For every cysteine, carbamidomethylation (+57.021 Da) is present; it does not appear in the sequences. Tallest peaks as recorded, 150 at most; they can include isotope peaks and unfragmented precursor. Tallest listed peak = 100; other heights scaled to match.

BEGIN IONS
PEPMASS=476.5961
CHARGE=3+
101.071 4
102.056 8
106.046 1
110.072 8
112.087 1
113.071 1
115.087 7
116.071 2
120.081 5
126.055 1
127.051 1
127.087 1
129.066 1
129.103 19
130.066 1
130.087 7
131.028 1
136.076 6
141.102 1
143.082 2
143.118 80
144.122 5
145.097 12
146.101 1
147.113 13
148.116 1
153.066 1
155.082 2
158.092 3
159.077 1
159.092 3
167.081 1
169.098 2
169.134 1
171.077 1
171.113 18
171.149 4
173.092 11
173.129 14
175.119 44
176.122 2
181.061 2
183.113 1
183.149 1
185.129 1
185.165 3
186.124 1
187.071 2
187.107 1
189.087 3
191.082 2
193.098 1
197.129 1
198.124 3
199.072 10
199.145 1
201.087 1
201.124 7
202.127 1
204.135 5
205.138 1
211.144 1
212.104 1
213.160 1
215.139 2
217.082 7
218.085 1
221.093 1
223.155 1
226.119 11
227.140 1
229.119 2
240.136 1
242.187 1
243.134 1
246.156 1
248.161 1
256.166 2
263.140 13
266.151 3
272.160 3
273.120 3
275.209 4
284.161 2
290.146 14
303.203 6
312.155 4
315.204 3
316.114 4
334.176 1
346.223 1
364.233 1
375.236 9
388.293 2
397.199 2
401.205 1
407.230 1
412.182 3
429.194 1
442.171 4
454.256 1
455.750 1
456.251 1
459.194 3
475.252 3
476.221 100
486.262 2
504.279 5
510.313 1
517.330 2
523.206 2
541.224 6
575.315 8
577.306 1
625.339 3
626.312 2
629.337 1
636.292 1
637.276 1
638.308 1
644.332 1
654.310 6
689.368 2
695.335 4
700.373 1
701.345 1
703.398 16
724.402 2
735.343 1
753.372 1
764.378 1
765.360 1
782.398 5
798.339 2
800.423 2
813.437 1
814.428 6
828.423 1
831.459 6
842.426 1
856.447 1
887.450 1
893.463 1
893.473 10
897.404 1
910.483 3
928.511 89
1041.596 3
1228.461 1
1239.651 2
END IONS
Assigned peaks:
* 147.113 = y1 +K
* 275.209 = y2 +K
* 388.293 = y3 +I
* 517.330 = y4 +E
* 703.398 = y6 +GE
* 831.459 = y7 +Q
* 928.511 = y8 +P
* 1041.596 = y9 +L
* 629.337 = y11++ +ES
* 171.113 = b2 +GL
* 782.398 = b8
* 129.103 = y1-H2O
* 130.087 = y1-NH3
* 814.428 = y7-NH3
* 407.230 = y7-H2O++
* 455.750 = y8-H2O++
* 456.251 = y8-NH3++
* 1239.651 = y11-H2O
* 143.118 = a2
* 272.160 = a3
* 159.077 = GE-CO internal
* 173.129 = SL-CO internal
* 183.113 = SL-H2O internal
* 183.149 = LP-CO internal
* 187.071 = GE internal
* 189.087 = ES-CO internal
* 198.124 = PQ-CO internal
* 199.072 = ES-H2O internal
* 201.124 = SL internal
* 211.144 = LP internal
* 215.139 = LE-CO internal
* 217.082 = ES internal
* 226.119 = PQ internal
* 242.187 = IK internal
* 243.134 = LE internal
* 316.114 = GEE internal
* 412.182 = PQGE internal
* 541.224 = PQGEE internal
* 654.310 = PQGEEI internal
* 101.071 = imm Q
* 102.056 = imm E
* 144.122 = a2 M+1
* 148.116 = y1 M+1
* 202.127 = SL internal M+1
* 218.085 = ES internal M+1
Match: GLESLPQGEEIKK (confident)
Chemical formula: C62H106N16O22 | Mass error: -0.2 ppm | Bond coverage: 10 of 12 | Order taken from the database: G1-L2, E3-S4

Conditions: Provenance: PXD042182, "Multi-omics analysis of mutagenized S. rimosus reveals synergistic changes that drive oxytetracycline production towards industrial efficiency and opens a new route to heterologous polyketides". Organism of origin: Streptomyces rimosus subsp. rimosus. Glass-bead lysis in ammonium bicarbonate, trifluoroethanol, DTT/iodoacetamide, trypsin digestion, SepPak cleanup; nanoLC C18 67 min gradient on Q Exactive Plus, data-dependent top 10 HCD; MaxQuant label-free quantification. Sample details: material: cells. Digest: trypsin. The peak lists were processed by MaxQuant, which moves fragments of known charge to their 1+ m/z.